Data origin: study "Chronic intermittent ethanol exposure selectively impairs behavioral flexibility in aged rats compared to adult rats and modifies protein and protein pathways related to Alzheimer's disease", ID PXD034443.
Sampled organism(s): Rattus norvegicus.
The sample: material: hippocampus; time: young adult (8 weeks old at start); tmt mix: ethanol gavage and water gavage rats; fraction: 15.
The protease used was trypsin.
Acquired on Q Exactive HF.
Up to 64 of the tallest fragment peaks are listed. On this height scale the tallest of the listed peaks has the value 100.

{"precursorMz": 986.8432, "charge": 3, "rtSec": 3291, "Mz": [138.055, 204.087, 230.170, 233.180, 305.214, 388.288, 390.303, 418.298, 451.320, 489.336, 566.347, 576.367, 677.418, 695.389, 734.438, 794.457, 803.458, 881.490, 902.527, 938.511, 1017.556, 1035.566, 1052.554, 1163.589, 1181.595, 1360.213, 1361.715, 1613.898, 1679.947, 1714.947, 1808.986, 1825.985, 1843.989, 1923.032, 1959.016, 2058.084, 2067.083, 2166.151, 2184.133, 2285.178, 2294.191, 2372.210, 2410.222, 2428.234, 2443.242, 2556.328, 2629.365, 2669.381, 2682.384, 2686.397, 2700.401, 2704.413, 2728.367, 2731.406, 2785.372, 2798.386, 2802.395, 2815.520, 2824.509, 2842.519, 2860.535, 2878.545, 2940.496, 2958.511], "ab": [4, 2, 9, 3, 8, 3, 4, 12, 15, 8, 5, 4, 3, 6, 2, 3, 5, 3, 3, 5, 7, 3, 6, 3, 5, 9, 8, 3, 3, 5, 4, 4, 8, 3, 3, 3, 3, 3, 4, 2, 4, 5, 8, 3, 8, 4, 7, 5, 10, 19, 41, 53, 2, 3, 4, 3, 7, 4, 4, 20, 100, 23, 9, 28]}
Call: [TMTpro]-LASTGS[Phospho]VDETK[TMTpro]ENGSVEDK[TMTpro]
Conf.: very strong, 99%
Also possible: n/a
Monoisotopic mass: 2957.5052 Da | Matched intensity: 36% | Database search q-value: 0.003
Fragment ions:
m/z 2958.511: precursor
m/z 451.320: y1
m/z 418.298: b1
m/z 1843.989: y11
m/z 2410.222: b18-H3PO4
m/z 2443.242: y18-H3PO4
m/z 305.214: cleaved tag
m/z 489.336: b2
m/z 1017.556: b8-H3PO4
m/z 1052.554: y7
m/z 695.389: y3
m/z 803.458: b6-H3PO4
m/z 566.347: y2
m/z 2372.210: y17-H3PO4
m/z 1181.595: y8
m/z 938.511: y6
m/z 1714.947: y10
m/z 1825.985: y11-H2O
m/z 1808.986: b12-H3PO4
m/z 2184.133: y15-H3PO4
m/z 576.367: b3
m/z 390.303: a1
m/z 902.527: b7-H3PO4
m/z 794.457: y4
m/z 2058.084: y13
m/z 2067.083: b15-H3PO4
m/z 1959.016: y12
m/z 1613.898: y9
m/z 1679.947: b11-H3PO4
m/z 677.418: b4
m/z 1923.032: b13-H3PO4
m/z 2166.151: b16-H3PO4
m/z 881.490: y5
m/z 1163.589: y8-H2O
m/z 734.438: b5
m/z 2285.178: y16-H3PO4